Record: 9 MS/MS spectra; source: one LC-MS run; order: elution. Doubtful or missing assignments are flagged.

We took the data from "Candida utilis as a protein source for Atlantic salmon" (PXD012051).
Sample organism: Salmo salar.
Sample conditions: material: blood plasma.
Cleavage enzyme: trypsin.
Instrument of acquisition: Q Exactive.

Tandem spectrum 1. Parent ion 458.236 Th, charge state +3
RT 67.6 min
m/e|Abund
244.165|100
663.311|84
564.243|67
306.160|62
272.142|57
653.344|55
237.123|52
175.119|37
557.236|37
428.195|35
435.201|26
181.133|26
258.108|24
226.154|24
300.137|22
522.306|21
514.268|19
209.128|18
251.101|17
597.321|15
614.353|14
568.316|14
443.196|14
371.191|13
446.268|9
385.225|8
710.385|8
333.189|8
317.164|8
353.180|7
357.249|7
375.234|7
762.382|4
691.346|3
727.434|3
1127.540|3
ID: [Delta:H(2)C(2)]-VKMEPVVEEMR [highly likely, 85%]
Modified residues: an acetaldehyde adduct on the N-terminus; Source protein: Apolipoprotein A-I (APOA1, B5XBH3); Observed mass: 1371.686 Da
Identified fragments:
  175.119 y_1
  306.160 y_2
  385.225 b_3
  435.201 y_3
  514.268 b_4
  564.243 y_4
  663.311 y_5
  710.385 b_6
  762.382 y_6

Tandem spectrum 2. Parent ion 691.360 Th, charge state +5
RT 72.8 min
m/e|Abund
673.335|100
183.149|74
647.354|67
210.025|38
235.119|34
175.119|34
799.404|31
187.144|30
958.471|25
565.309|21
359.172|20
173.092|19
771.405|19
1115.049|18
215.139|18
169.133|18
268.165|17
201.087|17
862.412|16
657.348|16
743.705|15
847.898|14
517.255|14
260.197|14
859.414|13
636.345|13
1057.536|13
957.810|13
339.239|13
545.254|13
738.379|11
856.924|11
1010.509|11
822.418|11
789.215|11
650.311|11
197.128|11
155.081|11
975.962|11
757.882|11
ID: LTPLGVASLHPHPEYKNPDNANYNHDIALIK at M+1 [about even, 55%]; else LTPLGVASLHPHPEYKN[Deamidated]PDNANYNHDIALIK [less likely, 5%]
The extra dalton could be deamidation or an isotope peak.
Observed mass: 3451.764 Da (M+1 peak)
Identified fragments (best match):
  187.144 y_3²⁺
  197.128 b_2-H2O
  215.139 b_2
  260.197 y_2
  268.165 internal PLG
  636.345 y_11²⁺
  743.705 y_19³⁺
  799.404 y_14²⁺
  957.810 y_25³⁺
  1115.049 y_19²⁺

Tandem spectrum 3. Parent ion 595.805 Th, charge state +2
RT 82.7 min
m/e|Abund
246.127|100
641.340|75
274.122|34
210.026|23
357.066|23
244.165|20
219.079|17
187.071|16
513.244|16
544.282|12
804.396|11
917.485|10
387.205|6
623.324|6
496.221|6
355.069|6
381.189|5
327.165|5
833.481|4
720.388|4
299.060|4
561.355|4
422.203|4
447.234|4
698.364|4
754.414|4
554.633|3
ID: C[Carbamidomethyl]ILYPPWNK [almost certain, 99%]
Modified residues: carbamidomethylation on C1; Observed mass: 1189.595 Da
Identified fragments:
  246.127 a_2
  274.122 b_2
  381.189 internal PPW
  387.205 b_3
  447.234 y_3
  544.282 y_4
  641.340 y_5
  804.396 y_6
  917.485 y_7

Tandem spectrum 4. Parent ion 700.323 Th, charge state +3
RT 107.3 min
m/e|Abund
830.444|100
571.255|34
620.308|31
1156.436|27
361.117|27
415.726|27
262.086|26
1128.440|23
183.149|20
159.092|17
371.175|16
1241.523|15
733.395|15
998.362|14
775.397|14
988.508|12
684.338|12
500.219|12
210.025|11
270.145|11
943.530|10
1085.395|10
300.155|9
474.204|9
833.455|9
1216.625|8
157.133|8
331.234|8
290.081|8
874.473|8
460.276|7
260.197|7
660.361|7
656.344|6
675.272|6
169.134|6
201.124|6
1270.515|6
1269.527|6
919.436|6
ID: TC[Carbamidomethyl]VEQGWDSALPIC[Carbamidomethyl]EALK with a sodium ion in place of a proton (+21.982 Da); the site is not settled [highly likely, 90%]
Source protein: Complement factor H (LOC106595673, A0ABM3CBC1); Observed mass: 2097.947 Da
Identified fragments:
  159.092 imm(W)
  260.197 y_2
  262.086 b_2
  290.081 internal C[Carbamidomethyl]E
  331.234 y_3
  361.117 internal C[Carbamidomethyl]EA
  371.175 internal PIC[Carbamidomethyl]
  415.726 y_7²⁺
  460.276 y_4
  474.204 internal IC[Carbamidomethyl]EA
  500.219 internal PIC[Carbamidomethyl]E
  571.255 internal PIC[Carbamidomethyl]EA
  620.308 y_5
  675.272 b_6
  684.338 internal PIC[Carbamidomethyl]EAL
  733.395 y_6
  830.444 y_7
  919.436 y_16²⁺
  943.530 y_8
  998.362 b_8
  1085.395 b_9
  1128.440 a_10
  1156.436 b_10
  1241.523 a_11
  1269.527 b_11

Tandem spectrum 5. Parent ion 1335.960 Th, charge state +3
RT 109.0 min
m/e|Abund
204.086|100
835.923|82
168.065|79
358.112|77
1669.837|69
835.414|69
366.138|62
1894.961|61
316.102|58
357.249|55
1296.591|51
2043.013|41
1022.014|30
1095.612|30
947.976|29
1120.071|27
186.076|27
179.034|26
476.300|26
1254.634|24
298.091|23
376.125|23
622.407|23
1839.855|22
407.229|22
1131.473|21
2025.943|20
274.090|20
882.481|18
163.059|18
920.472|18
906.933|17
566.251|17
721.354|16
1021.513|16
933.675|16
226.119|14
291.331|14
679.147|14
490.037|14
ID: TTGC[Carbamidomethyl]SLSEVVNMDAEGNPVFGPAPGSDAFAAAMEKHPLK at M+3 [less likely, 30%]; else TTGC[Carbamidomethyl]SLSEVVN[Deamidated]MDAEGNPVFGPAPGSDAFAAAMEKHPLK at M+2 [less likely, 15%]; else TTGC[Carbamidomethyl]SLSEVVNMDAEGN[Deamidated]PVFGPAPGSDAFAAAMEKHPLK at M+2 [less likely, 10%]
The extra dalton could be deamidation or an isotope peak.
Observed mass: 4004.858 Da (M+3 peak)
Identified fragments (best match):
  226.119 internal GPA
  357.249 y_3
  476.300 y_4-H2O
  622.407 y_5
  835.414 y_16²⁺
  835.923 y_16²⁺ 13C
  882.481 y_7
  947.976 y_19²⁺
  1021.513 y_20²⁺
  1022.014 y_20²⁺ 13C
  1095.612 y_10
  1669.837 y_16
  1894.961 y_19

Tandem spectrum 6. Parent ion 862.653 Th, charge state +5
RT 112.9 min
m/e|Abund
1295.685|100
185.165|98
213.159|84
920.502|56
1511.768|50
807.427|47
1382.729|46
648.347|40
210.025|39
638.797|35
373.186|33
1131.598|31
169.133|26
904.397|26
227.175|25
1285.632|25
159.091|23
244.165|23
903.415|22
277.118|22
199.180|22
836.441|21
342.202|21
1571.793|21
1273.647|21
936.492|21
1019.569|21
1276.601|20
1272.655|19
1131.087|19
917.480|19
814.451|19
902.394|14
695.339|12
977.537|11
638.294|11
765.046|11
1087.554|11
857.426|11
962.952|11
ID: TTSSGNILQLSHPLNSEAPVGSYAIVVWIGENKIYHHFK at M+2 [about even, 55%]
Observed mass: 4308.229 Da (M+2 peak)
Identified fragments:
  159.091 imm(W)
  977.537 y_16²⁺
  1087.554 b_22-NH3²⁺
  1131.087 y_19²⁺
  1131.598 y_19²⁺ 13C
  1272.655 y_10
  1273.647 y_10 13C
  1571.793 y_12

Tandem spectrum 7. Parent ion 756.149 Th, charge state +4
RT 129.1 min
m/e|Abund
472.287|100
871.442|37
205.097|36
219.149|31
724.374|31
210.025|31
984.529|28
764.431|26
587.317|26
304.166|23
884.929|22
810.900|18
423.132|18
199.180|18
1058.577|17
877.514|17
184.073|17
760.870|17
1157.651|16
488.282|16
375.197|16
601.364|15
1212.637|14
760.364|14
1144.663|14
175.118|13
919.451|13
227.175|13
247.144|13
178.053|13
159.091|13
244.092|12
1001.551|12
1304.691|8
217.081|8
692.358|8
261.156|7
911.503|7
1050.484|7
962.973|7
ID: VFSMARPLVGVSEQDVC[Carbamidomethyl]GPLLYLLNNK at M+2 [highly likely, 95%]
Modified residues: carbamidomethylation on C17; Source protein: Venom factor isoform X1 (LOC106592053, A0ABM3DZ83); Observed mass: 3020.567 Da (M+2 peak)
Identified fragments:
  219.149 a_2
  247.144 b_2
  261.156 y_2
  375.197 y_3
  488.282 y_4
  601.364 y_5
  692.358 b_6
  764.431 y_6
  877.514 y_7
  984.529 b_9-NH3
  1001.551 b_9
  1058.577 b_10
  1144.663 y_10
  1157.651 b_11
  1304.691 y_11

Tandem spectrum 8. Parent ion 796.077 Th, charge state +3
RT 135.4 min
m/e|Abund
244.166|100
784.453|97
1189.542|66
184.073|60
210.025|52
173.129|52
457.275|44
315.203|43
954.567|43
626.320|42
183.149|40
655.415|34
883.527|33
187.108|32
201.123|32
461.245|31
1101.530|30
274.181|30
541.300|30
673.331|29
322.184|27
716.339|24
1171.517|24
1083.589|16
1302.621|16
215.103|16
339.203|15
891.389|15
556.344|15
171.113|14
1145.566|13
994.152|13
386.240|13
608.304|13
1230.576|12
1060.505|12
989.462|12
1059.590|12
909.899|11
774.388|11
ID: LSDGPGVFSEAEIEAVEVVAAAPK at M+1 [almost certain, 99%]
Modified residues: none; Source protein: Ladderlectin (LOC106602162, A0A1S3REA7); Observed mass: 2385.209 Da (M+1 peak)
Identified fragments:
  171.113 internal AV
  173.129 a_2
  201.123 b_2
  244.166 y_2
  315.203 y_3
  386.240 y_4
  457.275 y_5
  556.344 y_6
  608.304 b_7-H2O
  626.320 b_7
  655.415 y_7
  784.453 y_8
  883.527 y_9
  954.567 y_10
  989.462 b_10
  1060.505 b_11
  1083.589 y_11
  1171.517 b_12-H2O
  1189.542 b_12
  1302.621 b_13

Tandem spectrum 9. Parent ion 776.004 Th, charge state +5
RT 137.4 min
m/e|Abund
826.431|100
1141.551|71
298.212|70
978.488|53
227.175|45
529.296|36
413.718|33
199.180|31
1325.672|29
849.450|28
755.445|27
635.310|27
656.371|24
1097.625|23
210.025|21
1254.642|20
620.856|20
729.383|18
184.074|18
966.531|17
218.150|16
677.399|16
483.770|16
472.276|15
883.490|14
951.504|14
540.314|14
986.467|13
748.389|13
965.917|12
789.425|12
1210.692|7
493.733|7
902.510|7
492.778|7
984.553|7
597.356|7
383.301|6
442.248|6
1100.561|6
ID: GRIDTIVQTLLVEAEGTQETVSHNALLC[Carbamidomethyl]PAEGPVEK at M+1 [highly likely, 85%]
Modified residues: carbamidomethylation on C28; Source protein: Alpha-2-macroglobulin (LOC106580937, A0ABM3DLD8); Observed mass: 3874.984 Da (M+1 peak)
Identified fragments:
  199.180 internal LL-CO
  227.175 internal LL
  298.212 internal ALL
  413.718 y_8²⁺
  442.248 b_4
  472.276 y_4
  483.770 b_9-H2O²⁺
  492.778 b_9²⁺
  493.733 y_9²⁺
  529.296 y_5
  540.314 b_10-H2O²⁺
  597.356 b_11-NH3²⁺
  656.371 b_6
  729.383 y_7
  755.445 b_7
  826.431 y_8
  883.490 b_8
  966.531 b_9-H2O
  984.553 b_9
  986.467 y_9
  1097.625 b_10
  1210.692 b_11